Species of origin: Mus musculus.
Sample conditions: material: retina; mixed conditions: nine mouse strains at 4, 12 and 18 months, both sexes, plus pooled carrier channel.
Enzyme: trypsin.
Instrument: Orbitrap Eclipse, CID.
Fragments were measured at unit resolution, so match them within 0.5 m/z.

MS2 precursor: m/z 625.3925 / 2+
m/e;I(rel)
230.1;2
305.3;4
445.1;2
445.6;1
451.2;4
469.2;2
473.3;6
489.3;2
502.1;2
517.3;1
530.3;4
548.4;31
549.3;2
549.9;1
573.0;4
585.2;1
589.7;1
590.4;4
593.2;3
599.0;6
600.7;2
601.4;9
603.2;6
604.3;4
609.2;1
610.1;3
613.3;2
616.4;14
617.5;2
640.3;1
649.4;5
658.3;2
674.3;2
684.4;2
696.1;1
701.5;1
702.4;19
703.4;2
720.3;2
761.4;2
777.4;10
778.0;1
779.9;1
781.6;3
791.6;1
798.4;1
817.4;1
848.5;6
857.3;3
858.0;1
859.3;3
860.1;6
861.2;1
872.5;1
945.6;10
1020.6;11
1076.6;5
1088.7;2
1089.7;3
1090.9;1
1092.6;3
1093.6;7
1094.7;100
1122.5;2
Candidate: (tmtpro)-PAGATPK(tmtpro), probability 99%
PTMs: a TMTpro tag on the N-terminus and a TMTpro tag on K7; Chemical formula: C44[13C]14H98N10[15N]4O15; Calculated monoisotopic mass: 1248.7687 Da; Bonds covered: 6 of 6; Observed mass: 1248.770 Da; Order not fixed by the main ion series: none
Peak assignments: 451.2: y1; 548.4: y2; 649.4: y3; 720.3: y4; 777.4: y5; 848.5: y6; 473.3: b2; 530.3: b3; 601.4: b4; 702.4: b5; 616.4: parent-H2O^2+; 549.3: y2 isotope